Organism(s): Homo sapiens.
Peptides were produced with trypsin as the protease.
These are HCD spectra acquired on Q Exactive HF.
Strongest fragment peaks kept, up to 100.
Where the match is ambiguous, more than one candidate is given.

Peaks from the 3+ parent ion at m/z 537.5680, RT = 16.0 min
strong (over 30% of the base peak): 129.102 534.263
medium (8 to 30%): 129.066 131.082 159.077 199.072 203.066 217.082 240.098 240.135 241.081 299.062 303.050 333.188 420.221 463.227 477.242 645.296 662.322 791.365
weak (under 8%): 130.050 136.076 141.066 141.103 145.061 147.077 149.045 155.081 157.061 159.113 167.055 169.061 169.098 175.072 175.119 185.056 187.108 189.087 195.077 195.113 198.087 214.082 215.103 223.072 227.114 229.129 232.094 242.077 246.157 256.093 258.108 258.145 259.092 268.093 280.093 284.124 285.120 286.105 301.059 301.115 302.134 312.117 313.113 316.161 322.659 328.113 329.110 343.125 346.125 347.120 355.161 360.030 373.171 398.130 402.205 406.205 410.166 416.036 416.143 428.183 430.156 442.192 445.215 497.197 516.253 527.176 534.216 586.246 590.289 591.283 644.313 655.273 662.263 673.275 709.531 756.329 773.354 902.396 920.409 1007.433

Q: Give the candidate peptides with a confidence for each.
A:
1. ASVDSGSSEEQGGSSRA - 99%

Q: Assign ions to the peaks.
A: 534.263 [y6], 662.322 [y7], 477.242 [y5], 159.077 [b2], 645.296 [y7-NH3], 240.135 [b3-H2O], 333.188 [y3], 420.221 [y4], 240.098 [int(EQ-H2O)], 791.365 [y8], 217.082 [int(SE)], 131.082 [a2], 241.081 [int(EE-H2O)], 199.072 [int(SE-H2O)], 203.066 [int(DS)], 159.113 [int(SV-CO)], 187.108 [int(SV)], 175.072 [int(SS)], 145.061 [int(SG)], 1007.433 [y10], 373.171 [b4], 214.082 [int(SGS-H2O)], 302.134 [int(SVD)], 215.103 [int(VD)], 229.129 [y2-NH3], 259.092 [int(EE)], 147.077 [int(SS-CO)], 169.098 [int(SV-H2O)], 346.125 [int(SEE)], 586.246 [b7-H2O], 516.253 [y6-H2O], 773.354 [y8-H2O], 347.120 [int(DSGS)], 920.409 [y9], 189.087 [int(SE-CO)], 141.066 [b2-H2O], 246.157 [y2], 316.161 [y3-NH3], 157.061 [int(SS-H2O)], 673.275 [b8-H2O], 258.108 [int(EQ)], 258.145 [b3], 185.056 [int(DS-H2O)], 902.396 [y9-H2O], 442.192 [b5-H2O], 322.659 [y7-H2O++], 328.113 [int(SEE-H2O)], 284.124 [int(SVD-H2O)], 232.094 [int(SGS)], 402.205 [y4-H2O], 644.313 [y7-H2O], 355.161 [b4-H2O]

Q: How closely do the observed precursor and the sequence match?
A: By calculation the m/z is 537.5678, which means an error of +0.4 ppm.